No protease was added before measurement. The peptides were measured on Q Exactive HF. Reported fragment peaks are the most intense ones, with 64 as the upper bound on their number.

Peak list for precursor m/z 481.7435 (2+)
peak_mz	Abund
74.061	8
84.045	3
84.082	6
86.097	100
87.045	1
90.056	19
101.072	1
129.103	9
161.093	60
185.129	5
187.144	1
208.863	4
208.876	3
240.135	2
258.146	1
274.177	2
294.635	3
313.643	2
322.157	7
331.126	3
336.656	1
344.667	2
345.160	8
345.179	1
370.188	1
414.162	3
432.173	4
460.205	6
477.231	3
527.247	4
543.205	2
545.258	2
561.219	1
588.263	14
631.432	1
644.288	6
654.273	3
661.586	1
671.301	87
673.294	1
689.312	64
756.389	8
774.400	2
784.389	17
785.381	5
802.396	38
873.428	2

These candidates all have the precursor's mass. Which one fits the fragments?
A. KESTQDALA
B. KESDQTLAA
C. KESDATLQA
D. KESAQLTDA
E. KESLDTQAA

B, i.e. KESDQTLAA. A count of matched b and y ions gives 7 for A, 12 for B, 5 for C, 4 for D and 6 for E.

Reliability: 0.99
Identified fragments: 90.056 is y1 | 161.093 is y2 | 274.177 is y3 | 258.146 is b2 | 345.179 is b3 | 460.205 is b4 | 588.263 is b5 | 294.635 is b5^2 | 689.312 is b6 | 345.160 is b6^2 | 802.396 is b7 | 873.428 is b8 | 240.135 is b2-H2O | 671.301 is b6-H2O | 784.389 is b7-H2O | 774.400 is a7 | 185.129 is LA internal | 331.126 is SDQ internal | 432.173 is SDQT internal | 74.061 is Imm-T | 84.045 is Imm-E-H2O | 84.082 is Imm-K-NH3 | 86.097 is Imm-L/I | 101.072 is Imm-Q